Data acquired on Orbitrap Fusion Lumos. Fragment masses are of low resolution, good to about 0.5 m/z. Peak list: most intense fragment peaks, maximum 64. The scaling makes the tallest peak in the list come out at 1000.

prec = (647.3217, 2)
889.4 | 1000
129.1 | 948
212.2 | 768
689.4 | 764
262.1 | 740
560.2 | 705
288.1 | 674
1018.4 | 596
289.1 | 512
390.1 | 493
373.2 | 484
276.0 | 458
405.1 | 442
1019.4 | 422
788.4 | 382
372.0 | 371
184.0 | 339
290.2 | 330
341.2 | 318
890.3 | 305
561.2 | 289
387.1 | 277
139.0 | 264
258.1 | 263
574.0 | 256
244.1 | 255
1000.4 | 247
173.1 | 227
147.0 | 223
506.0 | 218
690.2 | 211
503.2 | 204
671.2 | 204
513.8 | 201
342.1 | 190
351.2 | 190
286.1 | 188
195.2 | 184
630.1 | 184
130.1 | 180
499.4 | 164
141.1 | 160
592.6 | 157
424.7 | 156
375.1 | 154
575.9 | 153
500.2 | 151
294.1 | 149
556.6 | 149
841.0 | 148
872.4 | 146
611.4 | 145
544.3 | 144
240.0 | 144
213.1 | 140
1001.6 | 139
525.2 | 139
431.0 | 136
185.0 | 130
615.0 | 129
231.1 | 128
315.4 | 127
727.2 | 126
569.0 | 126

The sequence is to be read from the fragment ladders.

The precursor at m/z 647.3217, charge 2+, has a neutral mass of 1292.629 Da.

y series | from C-terminus | start H2O + H+ (19.018):
y1 147.0: +128.0 = K/Q
y2 262.1: +115.1 = D
y3 390.1: +128.0 = K/Q
y4 503.2: +113.1 = L/I
y5 560.2: +57.0 = G
y6 689.4: +129.2 = E
y7 788.4: +99.0 = V
y8 889.4: +101.0 = T
y9 1018.4: +129.0 = E
MH+ - last y ion: 275.2 = a gap that could be F + K/Q, or K/Q + M(+15.99)

b series, read from the N-terminus, starting from a proton (1.007):
b2 276.0: +275.0 = a gap that could be F + K/Q, or K/Q + M(+15.99)
b3 405.1: +129.1 = E

Sequence with mass gaps: [275.0 Da]ETVEGL(K/Q)D(K/Q). Mass does not tell L from I, so L stands for either.

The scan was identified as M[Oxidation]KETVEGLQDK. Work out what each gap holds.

M[Oxidation]K accounts for the 275.0 gap (calc. 275.130).
Total: 1292.628 Da calculated, 1292.629 Da from the precursor.

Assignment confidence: high
Fragment matches:
y1: 147.0
y2: 262.1
y3: 390.1
y4: 503.2
y5: 560.2
y6: 689.4
y7: 788.4
y8: 889.4
y9: 1018.4
b2: 276.0
b3: 405.1
y1-H2O: 129.1
y8-NH3: 872.4
b2-H2O: 258.1
b3-H2O: 387.1
y5 isotope: 561.2
y8 isotope: 890.3
y9 isotope: 1019.4